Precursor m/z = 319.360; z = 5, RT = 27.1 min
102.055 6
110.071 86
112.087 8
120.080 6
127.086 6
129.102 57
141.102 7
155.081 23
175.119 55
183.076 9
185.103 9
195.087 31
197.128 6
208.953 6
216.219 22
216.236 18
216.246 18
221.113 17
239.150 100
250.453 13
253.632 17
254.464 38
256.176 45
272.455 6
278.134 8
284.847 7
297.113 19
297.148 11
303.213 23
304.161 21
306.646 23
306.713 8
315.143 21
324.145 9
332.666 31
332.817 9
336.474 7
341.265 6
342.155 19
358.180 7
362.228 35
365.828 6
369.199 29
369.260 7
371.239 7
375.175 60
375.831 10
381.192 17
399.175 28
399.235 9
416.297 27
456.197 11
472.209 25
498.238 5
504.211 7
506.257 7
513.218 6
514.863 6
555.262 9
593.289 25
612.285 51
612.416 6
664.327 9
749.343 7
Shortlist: unknown

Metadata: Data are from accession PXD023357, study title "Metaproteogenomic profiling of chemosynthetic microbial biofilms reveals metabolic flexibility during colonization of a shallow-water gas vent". Experimental condition: organism: microbial mat metagenome (Epsilon- and Gammaproteobacteria); material: filamentous microbial biofilm; setting: shallow-water marine gas vent, about 3 m depth; extract: total protein, Laemmli buffer and urea, in-gel trypsin digest; method: label-free nanoLC-MS/MS, C18, Q Exactive HF, data-dependent acquisition. The peptides result from digestion with trypsin.